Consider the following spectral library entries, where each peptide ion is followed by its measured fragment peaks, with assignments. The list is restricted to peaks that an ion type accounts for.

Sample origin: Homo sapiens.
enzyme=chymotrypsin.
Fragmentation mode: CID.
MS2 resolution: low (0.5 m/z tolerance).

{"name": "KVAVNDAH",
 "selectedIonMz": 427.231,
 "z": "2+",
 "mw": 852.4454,
 "peaks": [[156.0, 15, "y1+"], [209.1, 8, "y2-H2O+"], [227.1, 28, "y2+"], [228.2, 10, "b2+"], [299.2, 10, "b3+"], [342.2, 7, "y3+"], [370.3, 38, "a4+"], [398.3, 7, "b4+"], [418.1, 100, "p-H2O++"], [555.3, 10, "y5+"], [626.3, 49, "y6+"], [627.3, 54, "b6+"], [628.3, 11, "b6+ M+1"], [698.4, 17, "b7+"], [699.4, 6, "b7+ M+1"], [725.3, 40, "y7+"], [726.4, 12, "y7+ M+1"]]}
Confidence: 99%